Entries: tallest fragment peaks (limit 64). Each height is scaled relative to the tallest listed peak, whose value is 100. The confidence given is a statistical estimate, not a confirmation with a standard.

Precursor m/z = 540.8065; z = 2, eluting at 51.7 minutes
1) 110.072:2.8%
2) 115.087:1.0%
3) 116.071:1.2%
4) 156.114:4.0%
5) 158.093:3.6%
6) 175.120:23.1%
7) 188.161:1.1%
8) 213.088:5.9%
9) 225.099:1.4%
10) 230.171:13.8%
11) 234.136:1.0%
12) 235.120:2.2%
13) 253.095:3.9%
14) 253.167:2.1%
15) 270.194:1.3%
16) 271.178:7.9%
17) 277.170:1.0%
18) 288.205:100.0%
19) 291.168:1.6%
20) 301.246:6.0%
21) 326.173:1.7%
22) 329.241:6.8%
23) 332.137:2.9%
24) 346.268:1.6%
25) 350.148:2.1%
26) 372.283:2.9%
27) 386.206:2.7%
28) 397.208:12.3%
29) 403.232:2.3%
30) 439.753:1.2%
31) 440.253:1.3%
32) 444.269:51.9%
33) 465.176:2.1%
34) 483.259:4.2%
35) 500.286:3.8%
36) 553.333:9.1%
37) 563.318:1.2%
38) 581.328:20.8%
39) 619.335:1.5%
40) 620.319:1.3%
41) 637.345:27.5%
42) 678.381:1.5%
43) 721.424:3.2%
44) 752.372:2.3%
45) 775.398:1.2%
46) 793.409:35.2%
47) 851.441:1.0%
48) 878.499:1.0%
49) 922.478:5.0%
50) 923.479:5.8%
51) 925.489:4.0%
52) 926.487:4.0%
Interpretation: (+229.16)-VDHPDIR
Reliability: 99%
Chemical formula: C44[13C]4H78N13[15N]O14
Precursor mass error: +5.4 ppm
Backbone bonds with an ion: 6 of 6
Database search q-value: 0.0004
Stretches of unproven order: none
Annotation: y1 175.120 | y2 288.205 | y3 403.232 | y4 500.286 | y5 637.345 | y6 752.372 | b1 329.241 | b2 444.269 | b3 581.328 | b4 678.381 | b5 793.409 | b5 2+ 397.208 | y1-NH3 158.093 | y2-H2O 270.194 | y2-NH3 271.178 | y3-NH3 386.206 | y4-NH3 483.259 | y5-H2O 619.335 | y5-NH3 620.319 | b3-H2O 563.318 | b5-H2O 775.398 | a1 301.246 | a3 553.333 | internal-PD 213.088 | internal-DH-CO 225.099 | internal-HP 235.120 | internal-DH 253.095 | internal-PDI 326.173 | internal-DHP 350.148 | internal-DHPD 465.176 | imm H 110.072 | intact tag 230.171

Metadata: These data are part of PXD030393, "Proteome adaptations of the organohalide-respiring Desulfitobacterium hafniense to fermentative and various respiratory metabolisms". Species sampled: Desulfitobacterium hafniense DCB-2. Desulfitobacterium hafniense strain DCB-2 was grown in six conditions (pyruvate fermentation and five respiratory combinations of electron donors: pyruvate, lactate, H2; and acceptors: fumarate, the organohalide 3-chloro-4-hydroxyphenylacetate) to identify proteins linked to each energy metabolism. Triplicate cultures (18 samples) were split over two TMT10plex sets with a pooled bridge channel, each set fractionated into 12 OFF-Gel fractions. The protease used was trypsin. Measured on Orbitrap Fusion Lumos (HCD).